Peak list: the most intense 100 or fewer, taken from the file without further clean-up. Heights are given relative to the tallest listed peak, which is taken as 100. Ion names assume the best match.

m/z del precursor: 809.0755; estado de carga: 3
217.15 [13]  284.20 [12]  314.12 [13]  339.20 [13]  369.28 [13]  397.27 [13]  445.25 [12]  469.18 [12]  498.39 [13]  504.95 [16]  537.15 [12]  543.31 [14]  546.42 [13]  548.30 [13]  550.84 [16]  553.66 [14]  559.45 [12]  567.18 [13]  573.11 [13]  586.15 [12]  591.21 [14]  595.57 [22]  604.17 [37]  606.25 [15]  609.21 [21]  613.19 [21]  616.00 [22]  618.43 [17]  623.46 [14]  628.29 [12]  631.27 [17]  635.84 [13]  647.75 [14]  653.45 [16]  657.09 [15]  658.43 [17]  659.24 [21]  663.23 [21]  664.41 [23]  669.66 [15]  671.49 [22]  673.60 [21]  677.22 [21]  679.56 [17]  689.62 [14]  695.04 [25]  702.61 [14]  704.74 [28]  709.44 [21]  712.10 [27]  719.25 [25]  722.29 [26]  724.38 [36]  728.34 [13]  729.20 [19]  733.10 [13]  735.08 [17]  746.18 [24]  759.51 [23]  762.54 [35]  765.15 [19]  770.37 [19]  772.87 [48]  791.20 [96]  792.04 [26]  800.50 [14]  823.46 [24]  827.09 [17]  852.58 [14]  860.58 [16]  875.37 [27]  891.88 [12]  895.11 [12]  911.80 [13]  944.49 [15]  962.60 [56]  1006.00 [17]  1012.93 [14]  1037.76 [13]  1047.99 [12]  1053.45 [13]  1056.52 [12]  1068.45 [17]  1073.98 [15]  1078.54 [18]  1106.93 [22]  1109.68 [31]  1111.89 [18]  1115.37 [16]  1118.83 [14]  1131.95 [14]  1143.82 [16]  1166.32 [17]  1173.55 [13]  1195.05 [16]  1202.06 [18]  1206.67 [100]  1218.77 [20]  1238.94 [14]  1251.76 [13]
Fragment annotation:
548.30,y5
663.23,y6 +D
762.54,y7 +V
875.37,y8 +L
962.60,y9 +S
1109.68,y10 +F
1206.67,y11 +P
604.17,y11 2+
852.58,y16 2+
609.21,b5
722.29,b6 +I
823.46,b7 +T
Best hit: AM(ox)LYNITPEGLPFSLVDQAMAK (prob. 99%)
Modifications: oxidation on M2; Calculated monoisotopic mass: 2424.2069 Da; Mass error: -0.9 ppm; Precursor neutral mass: 2424.205 Da; Order not fixed by the main ion series: A1-N5, P8-L11, Q18-K22

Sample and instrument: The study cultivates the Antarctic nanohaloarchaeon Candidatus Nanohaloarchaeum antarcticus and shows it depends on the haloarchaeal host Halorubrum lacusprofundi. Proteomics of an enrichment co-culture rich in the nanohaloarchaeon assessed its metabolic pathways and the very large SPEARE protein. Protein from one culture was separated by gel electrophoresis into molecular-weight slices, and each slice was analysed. The sample: run type: fraction series; organism: Candidatus Nanohaloarchaeum antarcticus with Halorubrum lacusprofundi (enrichment co-culture); material: cells (whole cell protein extract); extract: SDS-PAGE gel slice, in-gel trypsin digest; fraction: gel slice 175-315 kDa. Digestion protease: trypsin. Acquisition instrument: Orbitrap Fusion Lumos. Low-resolution MS/MS; allow 0.5 m/z on fragment masses.